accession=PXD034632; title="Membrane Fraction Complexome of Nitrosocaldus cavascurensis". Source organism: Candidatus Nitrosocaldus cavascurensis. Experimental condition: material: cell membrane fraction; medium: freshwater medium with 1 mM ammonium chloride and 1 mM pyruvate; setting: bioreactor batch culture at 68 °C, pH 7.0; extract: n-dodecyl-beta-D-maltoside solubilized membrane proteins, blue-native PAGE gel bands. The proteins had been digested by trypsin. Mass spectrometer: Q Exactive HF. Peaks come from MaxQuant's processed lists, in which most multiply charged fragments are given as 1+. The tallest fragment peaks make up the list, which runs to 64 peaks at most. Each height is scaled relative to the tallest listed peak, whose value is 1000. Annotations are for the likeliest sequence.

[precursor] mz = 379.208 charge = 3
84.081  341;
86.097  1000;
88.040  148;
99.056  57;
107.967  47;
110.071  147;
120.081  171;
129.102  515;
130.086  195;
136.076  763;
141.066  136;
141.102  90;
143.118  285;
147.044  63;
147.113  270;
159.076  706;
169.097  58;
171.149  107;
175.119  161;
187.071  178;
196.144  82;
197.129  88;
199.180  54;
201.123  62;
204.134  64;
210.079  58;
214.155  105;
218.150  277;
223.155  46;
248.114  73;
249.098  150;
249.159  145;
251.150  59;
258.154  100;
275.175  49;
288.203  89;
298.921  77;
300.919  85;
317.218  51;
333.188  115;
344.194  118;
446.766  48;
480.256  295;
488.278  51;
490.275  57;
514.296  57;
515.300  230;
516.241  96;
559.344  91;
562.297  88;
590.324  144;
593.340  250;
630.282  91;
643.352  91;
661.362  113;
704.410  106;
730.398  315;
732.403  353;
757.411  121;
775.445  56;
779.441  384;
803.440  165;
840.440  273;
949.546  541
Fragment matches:
- y1, 147.113
- y2, 218.150
- y6, 779.441
- y7^2, 446.766
- y8, 949.546
- b2, 187.071
- y1-H2O, 129.102
- y1-NH3, 130.086
- y2-NH3, 201.123
- a1, 88.040
- a2, 159.076
- internal-GLYR, 490.275
- internal-YRIE, 562.297
- imm(K-NH3), 84.081
- imm(L/I), 86.097
- imm(Y), 136.076
Candidate: DAGLYRIEAK
Match confidence: very high
Calculated monoisotopic mass: 1134.6033 Da
Matched intensity: 49%
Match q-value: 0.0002
Protein: Putative S-layer domain protein (NCAV_1577, A0A2K5ASX3)
Taxon: Candidatus Nitrosocaldus
Stretches of unproven order: D1-A2, Y5-E8